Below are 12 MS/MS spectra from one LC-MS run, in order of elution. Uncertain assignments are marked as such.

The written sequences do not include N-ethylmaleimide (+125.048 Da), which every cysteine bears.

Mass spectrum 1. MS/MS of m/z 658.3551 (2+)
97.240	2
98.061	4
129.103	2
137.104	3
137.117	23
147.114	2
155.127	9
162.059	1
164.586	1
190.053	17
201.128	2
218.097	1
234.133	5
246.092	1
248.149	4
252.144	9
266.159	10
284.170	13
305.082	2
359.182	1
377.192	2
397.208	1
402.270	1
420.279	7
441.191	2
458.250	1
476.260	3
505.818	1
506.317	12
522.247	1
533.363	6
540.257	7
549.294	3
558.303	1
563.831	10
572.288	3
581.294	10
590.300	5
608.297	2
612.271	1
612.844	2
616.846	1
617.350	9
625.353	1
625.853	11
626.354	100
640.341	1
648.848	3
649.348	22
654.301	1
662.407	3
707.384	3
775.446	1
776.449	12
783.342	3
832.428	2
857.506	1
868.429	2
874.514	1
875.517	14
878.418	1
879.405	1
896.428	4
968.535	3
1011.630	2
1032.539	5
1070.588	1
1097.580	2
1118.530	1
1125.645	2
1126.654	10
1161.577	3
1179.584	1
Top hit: no confident match

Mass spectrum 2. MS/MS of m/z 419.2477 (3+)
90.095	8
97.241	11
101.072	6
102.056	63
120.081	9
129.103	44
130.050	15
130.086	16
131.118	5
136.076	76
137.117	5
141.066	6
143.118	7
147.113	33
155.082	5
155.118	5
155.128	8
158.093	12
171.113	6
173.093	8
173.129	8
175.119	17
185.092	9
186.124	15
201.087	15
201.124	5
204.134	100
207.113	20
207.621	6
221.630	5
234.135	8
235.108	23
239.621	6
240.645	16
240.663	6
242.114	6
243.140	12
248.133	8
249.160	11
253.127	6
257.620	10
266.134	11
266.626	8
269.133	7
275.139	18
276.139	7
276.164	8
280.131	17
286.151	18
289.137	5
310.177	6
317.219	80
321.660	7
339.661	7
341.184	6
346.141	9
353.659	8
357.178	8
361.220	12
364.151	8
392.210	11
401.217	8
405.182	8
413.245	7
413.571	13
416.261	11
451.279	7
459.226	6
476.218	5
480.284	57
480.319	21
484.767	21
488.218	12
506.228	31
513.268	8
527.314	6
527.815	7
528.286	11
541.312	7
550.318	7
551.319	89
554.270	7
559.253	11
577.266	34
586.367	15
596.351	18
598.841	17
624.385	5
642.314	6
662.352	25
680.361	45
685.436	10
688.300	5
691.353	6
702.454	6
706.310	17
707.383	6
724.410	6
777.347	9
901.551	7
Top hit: RREEVGIQLR (90%)
Intensity explained: 15% | Species: Drosophila melanogaster
Fragment annotation:
mz,ion
175.119,y1+
416.261,y3+
586.367,y5+
685.436,y6+
550.318,y9++
221.630,b3++
286.151,b4++
484.767,b8++
541.312,b9++
158.093,y1-NH3+
554.270,b4-NH3+
413.245,p-H2O+++
413.571,p-NH3+++
101.072,imm Q
102.056,imm E
Apparently also in the isolation window: M(+15.99)KETAEAYLGK/3 at m/z 419.55, with y1+ 147.113, y2+ 204.134, b2+ 276.139, y3+ 317.219, b3+ 405.182, y4+ 480.284, b4+ 506.228, y5+ 551.319, b5+ 577.266, y6+ 680.361, b6+ 706.310, b7+ 777.347

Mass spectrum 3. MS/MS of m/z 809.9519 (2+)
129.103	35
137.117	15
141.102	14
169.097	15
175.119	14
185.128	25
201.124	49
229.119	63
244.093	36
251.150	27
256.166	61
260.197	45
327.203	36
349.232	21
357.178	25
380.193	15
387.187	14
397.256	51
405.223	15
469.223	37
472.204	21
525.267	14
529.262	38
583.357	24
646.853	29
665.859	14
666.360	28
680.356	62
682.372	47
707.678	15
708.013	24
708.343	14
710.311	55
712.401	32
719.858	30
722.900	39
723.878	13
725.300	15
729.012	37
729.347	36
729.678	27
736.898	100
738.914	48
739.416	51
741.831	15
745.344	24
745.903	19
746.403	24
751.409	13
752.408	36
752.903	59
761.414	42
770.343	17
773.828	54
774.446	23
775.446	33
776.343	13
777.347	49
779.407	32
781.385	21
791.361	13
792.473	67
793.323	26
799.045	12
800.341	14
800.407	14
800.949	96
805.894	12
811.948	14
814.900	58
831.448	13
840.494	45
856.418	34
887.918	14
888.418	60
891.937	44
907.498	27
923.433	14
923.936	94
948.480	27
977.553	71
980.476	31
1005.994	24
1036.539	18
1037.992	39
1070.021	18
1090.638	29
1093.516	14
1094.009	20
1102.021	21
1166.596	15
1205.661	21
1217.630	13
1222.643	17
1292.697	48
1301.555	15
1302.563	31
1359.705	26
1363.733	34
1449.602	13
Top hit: AAIASDIHKESVHLK (99%)
Intensity explained: 37%
Fragment annotation:
mz,ion
260.197,y2+
397.256,y3+
583.357,y5+
712.401,y6+
840.494,y7+
977.553,y8+
1090.638,y9+
1205.661,y10+
1292.697,y11+
646.853,y11++
1363.733,y12+
682.372,y12++
738.914,y13++
256.166,b3+
327.203,b4+
529.262,b6+
779.407,b8+
907.498,b9+
1036.539,b10+
1222.643,b12+
1359.705,b13+
680.356,b13++
736.898,b14++
129.103,y1-H2O+
751.409,a8+
800.949,p-H2O++
387.187,internal-IASD
739.416,y13++ 13C

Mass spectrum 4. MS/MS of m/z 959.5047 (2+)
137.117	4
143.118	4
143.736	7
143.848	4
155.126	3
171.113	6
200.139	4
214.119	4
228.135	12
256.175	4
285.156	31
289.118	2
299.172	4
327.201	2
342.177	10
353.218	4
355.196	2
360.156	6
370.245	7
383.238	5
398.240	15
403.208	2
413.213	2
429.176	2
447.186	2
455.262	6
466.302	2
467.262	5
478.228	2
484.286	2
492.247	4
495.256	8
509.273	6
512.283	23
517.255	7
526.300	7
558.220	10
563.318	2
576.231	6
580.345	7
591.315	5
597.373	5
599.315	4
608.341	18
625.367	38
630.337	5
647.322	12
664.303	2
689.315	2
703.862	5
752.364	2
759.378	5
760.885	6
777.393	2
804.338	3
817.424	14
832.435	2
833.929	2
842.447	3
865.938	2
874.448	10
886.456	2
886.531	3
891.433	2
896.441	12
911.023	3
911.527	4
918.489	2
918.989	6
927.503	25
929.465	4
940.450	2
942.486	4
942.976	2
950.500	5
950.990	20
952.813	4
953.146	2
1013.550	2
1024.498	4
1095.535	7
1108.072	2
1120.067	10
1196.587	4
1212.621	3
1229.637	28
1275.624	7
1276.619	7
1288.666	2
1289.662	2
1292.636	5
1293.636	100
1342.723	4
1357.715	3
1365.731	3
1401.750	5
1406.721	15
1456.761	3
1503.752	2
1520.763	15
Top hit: unidentified

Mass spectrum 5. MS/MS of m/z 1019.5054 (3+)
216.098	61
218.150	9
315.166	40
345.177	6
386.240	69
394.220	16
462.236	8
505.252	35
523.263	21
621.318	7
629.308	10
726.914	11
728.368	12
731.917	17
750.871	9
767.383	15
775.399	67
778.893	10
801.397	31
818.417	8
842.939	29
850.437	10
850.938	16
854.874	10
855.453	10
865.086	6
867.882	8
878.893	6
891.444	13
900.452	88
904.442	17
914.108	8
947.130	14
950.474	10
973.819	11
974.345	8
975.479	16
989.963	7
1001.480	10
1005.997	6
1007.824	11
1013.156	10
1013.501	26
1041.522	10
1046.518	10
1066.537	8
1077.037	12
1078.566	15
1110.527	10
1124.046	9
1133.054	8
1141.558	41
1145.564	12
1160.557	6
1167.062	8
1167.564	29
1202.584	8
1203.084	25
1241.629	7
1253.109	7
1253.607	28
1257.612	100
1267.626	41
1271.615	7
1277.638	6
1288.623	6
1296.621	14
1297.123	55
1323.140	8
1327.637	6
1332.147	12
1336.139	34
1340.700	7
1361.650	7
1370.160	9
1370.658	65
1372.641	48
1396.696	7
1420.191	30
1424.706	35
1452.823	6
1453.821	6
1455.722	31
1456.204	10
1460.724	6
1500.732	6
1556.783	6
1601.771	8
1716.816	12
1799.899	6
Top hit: HAGKEPFPTIYVDTKDPNAAEPYEPAAK (99%)
Intensity explained: 65% | Species: Drosophila melanogaster
Fragment annotation:
mz,ion
218.150,y2+
386.240,y4+
775.399,y7+
904.442,y8+
975.479,y9+
1046.518,y10+
1160.557,y11+
1257.612,y12+
629.308,y12++
1372.641,y13+
1500.732,y14+
750.871,y14++
1601.771,y15+
801.397,y15++
1716.816,y16+
1145.564,y21++
1267.626,y23++
1332.147,y24++
1424.706,y26++
973.819,y27+++
394.220,b4+
523.263,b5+
767.383,b7+
1078.566,b10+
1241.629,b11+
621.318,b11++
1340.700,b12+
1455.722,b13+
728.368,b13++
1556.783,b14+
778.893,b14++
842.939,b15++
1799.899,b16+
900.452,b16++
1005.997,b18++
1041.522,b19++
1077.037,b20++
1141.558,b21++
1271.615,b23++
1336.139,b24++
1420.191,b26++
1323.140,y24-H2O++
505.252,b5-H2O+
891.444,b16-H2O++
1133.054,b21-NH3++
1013.501,p-H2O+++
315.166,internal-GKE
345.177,internal-DTK

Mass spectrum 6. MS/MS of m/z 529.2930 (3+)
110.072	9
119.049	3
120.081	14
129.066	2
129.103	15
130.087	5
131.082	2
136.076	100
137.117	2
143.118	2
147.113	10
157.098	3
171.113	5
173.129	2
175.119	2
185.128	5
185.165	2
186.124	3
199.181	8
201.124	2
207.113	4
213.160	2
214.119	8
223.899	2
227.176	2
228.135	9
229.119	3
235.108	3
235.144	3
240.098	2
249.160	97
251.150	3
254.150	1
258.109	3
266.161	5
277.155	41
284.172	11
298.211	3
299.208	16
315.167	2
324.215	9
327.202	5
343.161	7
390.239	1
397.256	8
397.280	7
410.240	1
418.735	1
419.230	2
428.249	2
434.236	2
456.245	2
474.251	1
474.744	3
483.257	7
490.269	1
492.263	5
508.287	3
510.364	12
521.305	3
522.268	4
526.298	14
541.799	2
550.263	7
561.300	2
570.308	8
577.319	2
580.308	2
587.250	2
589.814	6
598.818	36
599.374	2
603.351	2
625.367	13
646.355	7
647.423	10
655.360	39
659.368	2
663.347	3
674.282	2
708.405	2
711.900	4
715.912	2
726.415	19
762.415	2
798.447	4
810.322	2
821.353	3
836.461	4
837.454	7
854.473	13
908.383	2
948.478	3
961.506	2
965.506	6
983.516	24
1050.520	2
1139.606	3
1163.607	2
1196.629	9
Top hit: YLIGGVEQTVELHK (99%)
Intensity explained: 78% | Species: Drosophila melanogaster
Fragment annotation:
mz,ion
147.113,y1+
284.172,y2+
397.256,y3+
526.298,y4+
625.367,y5+
726.415,y6+
854.473,y7+
983.516,y8+
492.263,y8++
541.799,y9++
1139.606,y10+
570.308,y10++
1196.629,y11+
598.818,y11++
655.360,y12++
711.900,y13++
277.155,b2+
390.239,b3+
603.351,b6+
961.506,b9+
129.103,y1-H2O+
130.087,y1-NH3+
266.161,y2-H2O+
508.287,y4-H2O+
708.405,y6-H2O+
836.461,y7-H2O+
837.454,y7-NH3+
418.735,y7-H2O++
419.230,y7-NH3++
965.506,y8-H2O+
483.257,y8-H2O++
561.300,y10-H2O++
589.814,y11-H2O++
646.355,y12-H2O++
249.160,a2+
143.118,internal-IG-CO
157.098,internal-GV
171.113,internal-IG
173.129,internal-TV-CO
199.181,internal-LI-CO
201.124,internal-TV
214.119,internal-GGV
227.176,internal-LI
228.135,internal-IGG
229.119,internal-VE
240.098,internal-EQ-H2O
251.150,internal-LH
258.109,internal-EQ
327.202,internal-IGGV
343.161,internal-GGVE
110.072,imm H
136.076,imm Y

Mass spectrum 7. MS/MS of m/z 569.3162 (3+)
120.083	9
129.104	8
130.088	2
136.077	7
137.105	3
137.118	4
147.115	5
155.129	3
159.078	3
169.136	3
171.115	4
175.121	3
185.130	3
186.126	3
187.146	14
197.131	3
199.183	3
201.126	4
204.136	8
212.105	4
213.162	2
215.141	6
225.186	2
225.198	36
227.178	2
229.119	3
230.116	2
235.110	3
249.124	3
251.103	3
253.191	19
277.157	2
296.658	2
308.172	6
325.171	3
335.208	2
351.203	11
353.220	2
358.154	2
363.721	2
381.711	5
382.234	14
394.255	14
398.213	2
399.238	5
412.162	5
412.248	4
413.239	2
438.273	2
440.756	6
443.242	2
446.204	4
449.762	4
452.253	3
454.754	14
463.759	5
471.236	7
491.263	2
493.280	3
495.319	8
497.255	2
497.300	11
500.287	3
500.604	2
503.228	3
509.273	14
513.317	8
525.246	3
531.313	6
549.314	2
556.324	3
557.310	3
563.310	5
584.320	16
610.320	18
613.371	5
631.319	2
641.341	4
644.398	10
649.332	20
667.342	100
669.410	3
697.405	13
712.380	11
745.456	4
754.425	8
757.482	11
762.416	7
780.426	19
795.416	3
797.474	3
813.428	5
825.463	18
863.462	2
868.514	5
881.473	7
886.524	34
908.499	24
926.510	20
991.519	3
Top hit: IGHYLLGATLGTGTFGK (99%)
Intensity explained: 60% | Species: Drosophila melanogaster
Fragment annotation:
mz,ion
147.115,y1+
204.136,y2+
351.203,y3+
452.253,y4+
509.273,y5+
610.320,y6+
667.342,y7+
780.426,y8+
881.473,y9+
171.115,b2+
308.172,b3+
471.236,b4+
584.320,b5+
697.405,b6+
754.425,b7+
825.463,b8+
413.239,b8++
926.510,b9+
463.759,b9++
129.104,y1-H2O+
130.088,y1-NH3+
186.126,y2-H2O+
491.263,y5-H2O+
296.658,y6-H2O++
649.332,y7-H2O+
325.171,y7-H2O++
762.416,y8-H2O+
381.711,y8-H2O++
863.462,y9-H2O+
991.519,y11-H2O+
908.499,b9-H2O+
454.754,b9-H2O++
443.242,a4+
556.324,a5+
669.410,a6+
797.474,a8+
563.310,p-H2O+++
159.078,internal-GT
187.146,internal-TL-CO
197.131,internal-TL-H2O
199.183,internal-LL-CO
212.105,internal-GAT-H2O
215.141,internal-TL
227.178,internal-LL
230.116,internal-GAT
249.124,internal-TF
277.157,internal-YL
358.154,internal-GHY
120.083,imm F
136.077,imm Y

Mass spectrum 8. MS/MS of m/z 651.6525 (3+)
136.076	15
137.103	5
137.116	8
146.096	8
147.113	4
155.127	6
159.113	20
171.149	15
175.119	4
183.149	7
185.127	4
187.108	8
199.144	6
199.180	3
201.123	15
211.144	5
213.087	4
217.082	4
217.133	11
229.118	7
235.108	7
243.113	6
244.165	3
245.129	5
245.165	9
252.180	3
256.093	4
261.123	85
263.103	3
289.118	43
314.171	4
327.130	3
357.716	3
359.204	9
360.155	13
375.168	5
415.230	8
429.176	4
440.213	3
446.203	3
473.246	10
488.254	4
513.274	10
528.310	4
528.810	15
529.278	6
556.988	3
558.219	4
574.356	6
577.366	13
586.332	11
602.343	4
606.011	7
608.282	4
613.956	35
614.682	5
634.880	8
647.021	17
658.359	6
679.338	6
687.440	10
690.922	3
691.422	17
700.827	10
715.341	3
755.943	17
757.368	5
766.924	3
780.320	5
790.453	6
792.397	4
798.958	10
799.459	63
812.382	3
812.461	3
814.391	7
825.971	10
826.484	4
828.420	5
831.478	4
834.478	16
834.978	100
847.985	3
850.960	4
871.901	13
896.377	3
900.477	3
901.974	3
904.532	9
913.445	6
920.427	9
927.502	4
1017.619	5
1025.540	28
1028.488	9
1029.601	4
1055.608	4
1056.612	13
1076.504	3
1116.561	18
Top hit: LPDNICDLDDKLNPSR (90%)
Intensity explained: 14% | Species: Drosophila melanogaster
Fragment annotation:
mz,ion
175.119,y1+
359.204,y3+
473.246,y4+
586.332,y5+
357.716,y6++
415.230,y7++
700.827,y11++
757.368,y12++
814.391,y13++
871.901,y14++
920.427,y15++
613.956,y15+++
211.144,b2+
440.213,b4+
896.377,b7+
183.149,a2+

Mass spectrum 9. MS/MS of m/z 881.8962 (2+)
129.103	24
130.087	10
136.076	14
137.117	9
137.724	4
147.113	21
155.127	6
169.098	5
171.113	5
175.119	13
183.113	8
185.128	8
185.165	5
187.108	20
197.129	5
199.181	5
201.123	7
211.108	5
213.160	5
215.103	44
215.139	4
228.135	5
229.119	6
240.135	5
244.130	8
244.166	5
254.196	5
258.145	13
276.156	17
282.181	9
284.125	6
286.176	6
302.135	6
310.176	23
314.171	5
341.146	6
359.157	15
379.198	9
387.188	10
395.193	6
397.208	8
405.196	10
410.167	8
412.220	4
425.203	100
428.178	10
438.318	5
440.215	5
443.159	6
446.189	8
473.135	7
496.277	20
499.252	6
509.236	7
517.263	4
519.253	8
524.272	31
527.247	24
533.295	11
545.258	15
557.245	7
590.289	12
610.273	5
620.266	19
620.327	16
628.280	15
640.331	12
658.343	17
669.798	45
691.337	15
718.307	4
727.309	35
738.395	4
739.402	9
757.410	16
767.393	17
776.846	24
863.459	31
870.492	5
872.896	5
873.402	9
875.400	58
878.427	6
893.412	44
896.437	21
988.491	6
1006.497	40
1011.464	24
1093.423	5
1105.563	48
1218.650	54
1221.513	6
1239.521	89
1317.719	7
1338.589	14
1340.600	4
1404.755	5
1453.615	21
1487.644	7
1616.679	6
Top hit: (-17.03)-QVVDVCDEFSKEEK (99%)
Intensity explained: 52%
Fragment annotation:
mz,ion
147.113,y1+
276.156,y2+
405.196,y3+
533.295,y4+
620.327,y5+
767.393,y6+
896.437,y7+
1011.464,y8+
1239.521,y9+
620.266,y9++
1338.589,y10+
669.798,y10++
1453.615,y11+
727.309,y11++
776.846,y12++
211.108,b2+
310.176,b3+
425.203,b4+
524.272,b5+
1487.644,b12+
1616.679,b13+
129.103,y1-H2O+
130.087,y1-NH3+
258.145,y2-H2O+
387.188,y3-H2O+
878.427,y7-H2O+
1221.513,y9-H2O+
718.307,y11-H2O++
183.113,a2+
282.181,a3+
397.208,a4+
496.277,a5+
872.896,p-H2O++
187.108,internal-VD-CO
215.103,internal-VD
314.171,internal-VVD
443.159,internal-DVC
473.135,internal-CDE
873.402,p-H2O++ 13C

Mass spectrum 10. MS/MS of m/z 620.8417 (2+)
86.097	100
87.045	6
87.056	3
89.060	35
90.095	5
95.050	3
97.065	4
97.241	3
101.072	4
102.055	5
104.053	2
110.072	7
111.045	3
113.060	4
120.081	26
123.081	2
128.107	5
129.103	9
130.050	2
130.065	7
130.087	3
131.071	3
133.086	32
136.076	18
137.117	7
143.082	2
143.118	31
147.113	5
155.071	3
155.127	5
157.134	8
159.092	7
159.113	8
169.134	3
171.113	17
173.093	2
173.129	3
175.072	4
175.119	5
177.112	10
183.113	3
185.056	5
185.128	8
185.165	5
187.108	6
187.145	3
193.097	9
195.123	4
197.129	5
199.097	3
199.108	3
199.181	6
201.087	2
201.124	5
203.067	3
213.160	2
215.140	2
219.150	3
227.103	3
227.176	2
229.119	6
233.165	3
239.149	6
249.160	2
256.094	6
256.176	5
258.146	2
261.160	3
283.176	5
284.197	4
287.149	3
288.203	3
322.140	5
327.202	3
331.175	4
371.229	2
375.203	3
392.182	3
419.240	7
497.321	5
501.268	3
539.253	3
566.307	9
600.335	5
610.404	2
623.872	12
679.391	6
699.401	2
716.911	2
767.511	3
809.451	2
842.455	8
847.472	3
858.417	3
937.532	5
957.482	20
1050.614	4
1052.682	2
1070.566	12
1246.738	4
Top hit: no confident match

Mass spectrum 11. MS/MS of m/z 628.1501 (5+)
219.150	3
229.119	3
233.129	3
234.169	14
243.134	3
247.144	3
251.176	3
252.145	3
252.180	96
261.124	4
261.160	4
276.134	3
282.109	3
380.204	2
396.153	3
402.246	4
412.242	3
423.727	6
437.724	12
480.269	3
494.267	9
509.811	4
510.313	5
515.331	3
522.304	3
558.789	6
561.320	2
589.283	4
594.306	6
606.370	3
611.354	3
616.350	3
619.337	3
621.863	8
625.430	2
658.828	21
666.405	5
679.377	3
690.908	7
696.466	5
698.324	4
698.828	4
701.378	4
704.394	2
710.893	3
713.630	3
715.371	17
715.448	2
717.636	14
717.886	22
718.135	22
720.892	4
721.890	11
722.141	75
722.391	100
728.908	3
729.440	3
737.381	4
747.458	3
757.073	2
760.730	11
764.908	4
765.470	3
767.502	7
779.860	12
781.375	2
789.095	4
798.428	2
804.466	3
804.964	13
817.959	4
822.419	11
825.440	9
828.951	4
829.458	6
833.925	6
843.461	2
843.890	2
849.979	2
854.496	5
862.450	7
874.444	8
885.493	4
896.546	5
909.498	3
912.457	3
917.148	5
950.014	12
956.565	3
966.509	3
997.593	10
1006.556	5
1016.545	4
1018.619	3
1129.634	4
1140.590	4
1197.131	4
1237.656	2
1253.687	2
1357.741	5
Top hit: no confident match

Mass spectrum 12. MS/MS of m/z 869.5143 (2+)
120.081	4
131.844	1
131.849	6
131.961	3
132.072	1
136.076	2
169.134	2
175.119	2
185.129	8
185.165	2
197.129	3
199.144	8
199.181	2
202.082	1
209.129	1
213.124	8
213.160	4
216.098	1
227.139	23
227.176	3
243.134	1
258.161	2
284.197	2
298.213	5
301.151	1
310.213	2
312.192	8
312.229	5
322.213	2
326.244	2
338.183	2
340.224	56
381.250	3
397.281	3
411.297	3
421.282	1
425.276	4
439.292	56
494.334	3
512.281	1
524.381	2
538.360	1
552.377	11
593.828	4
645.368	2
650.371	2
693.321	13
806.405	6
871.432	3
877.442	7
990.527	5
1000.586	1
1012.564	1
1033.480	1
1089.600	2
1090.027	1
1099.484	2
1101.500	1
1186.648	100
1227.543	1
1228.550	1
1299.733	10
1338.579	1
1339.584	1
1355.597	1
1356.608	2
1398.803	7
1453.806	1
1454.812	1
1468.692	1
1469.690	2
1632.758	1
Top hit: unidentified

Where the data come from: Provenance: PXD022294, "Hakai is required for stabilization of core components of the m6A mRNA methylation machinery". Material from Drosophila melanogaster was analysed. Conditions of this sample: strain: S2R+; material: cells; silac mix: Hakai knockdown (heavy) vs lacZ control knockdown (light), forward. Proteolysis was carried out with trypsin. The fragmentation method was HCD, and the measurements were made on Q Exactive Plus.